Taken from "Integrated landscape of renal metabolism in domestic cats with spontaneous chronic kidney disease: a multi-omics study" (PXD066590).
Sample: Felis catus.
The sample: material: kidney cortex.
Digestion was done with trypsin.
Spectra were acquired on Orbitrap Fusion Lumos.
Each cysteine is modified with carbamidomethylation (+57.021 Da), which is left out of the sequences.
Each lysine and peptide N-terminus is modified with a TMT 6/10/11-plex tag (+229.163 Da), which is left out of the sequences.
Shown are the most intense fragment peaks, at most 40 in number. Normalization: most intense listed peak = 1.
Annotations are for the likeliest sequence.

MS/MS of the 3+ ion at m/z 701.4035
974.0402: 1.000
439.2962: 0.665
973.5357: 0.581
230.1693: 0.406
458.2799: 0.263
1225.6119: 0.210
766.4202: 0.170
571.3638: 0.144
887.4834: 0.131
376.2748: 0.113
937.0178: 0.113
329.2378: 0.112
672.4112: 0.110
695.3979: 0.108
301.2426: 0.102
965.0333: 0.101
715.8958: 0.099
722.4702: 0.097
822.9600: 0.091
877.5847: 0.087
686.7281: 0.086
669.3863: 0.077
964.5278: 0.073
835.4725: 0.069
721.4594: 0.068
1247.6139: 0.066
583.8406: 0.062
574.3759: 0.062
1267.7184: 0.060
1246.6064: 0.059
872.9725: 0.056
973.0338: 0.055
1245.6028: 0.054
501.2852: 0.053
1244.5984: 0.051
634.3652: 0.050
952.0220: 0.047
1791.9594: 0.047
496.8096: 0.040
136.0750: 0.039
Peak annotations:
y1 +K 376.2748
y4 +GSK 877.5847
y4++ 439.2962
y5++ +D 496.8096
y7++ +SS 583.8406
y8 +T 1267.7184
y8++ 634.3652
y9++ +Y 715.8958
y10++ +T 766.4202
y11++ +I 822.9600
y12++ +E 887.4834
b1 +V 329.2378
b2 +E 458.2799
b3 +I 571.3638
b4 +T 672.4112
b5 +Y 835.4725
b9 1225.6119
a1 301.2426
prec-H2O+++ 695.3979
imm(Y) 136.0750
whole tag 230.1693
Call: VEITYTSSDGSKK (high, 99%)
Molecular formula: C84[13C]12H159N18[15N]3O30
Calculated monoisotopic mass: 2101.1875 Da
Precursor mass error: +0.5 ppm
Protein: Isocitrate dehydrogenase [NADP] (IDH1, A0ABI7YFB6)
Taxon: Felis catus
Precursor neutral mass: 2101.189 Da
Order not shown by the fragments: G10-K12